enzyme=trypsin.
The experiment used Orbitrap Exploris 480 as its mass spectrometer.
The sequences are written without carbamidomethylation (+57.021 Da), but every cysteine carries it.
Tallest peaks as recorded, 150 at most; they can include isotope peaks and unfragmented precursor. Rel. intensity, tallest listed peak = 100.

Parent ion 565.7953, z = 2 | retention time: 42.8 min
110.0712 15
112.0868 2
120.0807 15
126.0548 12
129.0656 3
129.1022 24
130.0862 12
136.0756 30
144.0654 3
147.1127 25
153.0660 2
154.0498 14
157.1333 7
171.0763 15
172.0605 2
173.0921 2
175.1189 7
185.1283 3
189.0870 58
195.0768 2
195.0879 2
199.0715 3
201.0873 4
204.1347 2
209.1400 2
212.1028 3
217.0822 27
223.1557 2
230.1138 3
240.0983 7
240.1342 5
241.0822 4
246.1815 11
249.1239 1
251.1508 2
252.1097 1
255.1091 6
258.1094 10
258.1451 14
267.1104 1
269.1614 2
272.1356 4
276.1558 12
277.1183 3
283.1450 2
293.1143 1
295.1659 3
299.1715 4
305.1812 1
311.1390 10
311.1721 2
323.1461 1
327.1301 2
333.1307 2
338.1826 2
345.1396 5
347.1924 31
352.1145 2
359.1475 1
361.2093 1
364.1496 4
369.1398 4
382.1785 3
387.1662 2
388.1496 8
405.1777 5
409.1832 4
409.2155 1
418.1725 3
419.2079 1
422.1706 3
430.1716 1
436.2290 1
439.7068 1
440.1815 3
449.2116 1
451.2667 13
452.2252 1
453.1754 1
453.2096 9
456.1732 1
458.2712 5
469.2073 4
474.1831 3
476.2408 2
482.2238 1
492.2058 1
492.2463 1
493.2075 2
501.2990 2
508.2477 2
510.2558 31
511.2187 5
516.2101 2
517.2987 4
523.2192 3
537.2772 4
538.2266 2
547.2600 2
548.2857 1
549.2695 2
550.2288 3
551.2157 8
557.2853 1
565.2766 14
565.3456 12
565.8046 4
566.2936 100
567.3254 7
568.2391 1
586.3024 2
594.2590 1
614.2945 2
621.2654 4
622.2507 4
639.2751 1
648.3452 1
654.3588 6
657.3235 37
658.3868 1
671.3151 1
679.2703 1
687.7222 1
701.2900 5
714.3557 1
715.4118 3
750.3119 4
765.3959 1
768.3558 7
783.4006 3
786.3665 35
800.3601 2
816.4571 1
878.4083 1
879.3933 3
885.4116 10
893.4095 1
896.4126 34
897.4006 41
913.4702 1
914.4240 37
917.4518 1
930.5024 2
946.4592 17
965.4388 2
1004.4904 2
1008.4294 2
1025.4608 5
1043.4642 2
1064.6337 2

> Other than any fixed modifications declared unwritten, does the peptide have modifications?
None to report.

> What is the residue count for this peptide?
The peptide is 10 residues long.

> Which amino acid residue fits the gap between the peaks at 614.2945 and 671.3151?
It works out to 57.0206, which fits glycine (G) (residue mass 57.0215).

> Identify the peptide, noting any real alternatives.
ALYEHGVDVK
Match confidence: 99%

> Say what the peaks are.
147.1127: y1, 246.1815: y2, 361.2093: y3, 517.2987: y5, 654.3588: y6, 783.4006: y7, 946.4592: y8, 185.1283: b2, 614.2945: b5, 671.3151: b6, 885.4116: b8, 129.1022: y1-H2O, 130.0862: y1-NH3, 765.3959: y7-H2O, 157.1333: a2, 586.3024: a5, 557.2853: precursor-NH3++, 110.0712: H immonium, 136.0756: Y immonium

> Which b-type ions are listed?
b2, b5, b6 and b8.

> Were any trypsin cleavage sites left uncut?
No.

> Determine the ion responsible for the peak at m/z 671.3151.
The peak at m/z 671.3151 comes from b6, that is, the first 6 residues (ALYEHG), charge 1+.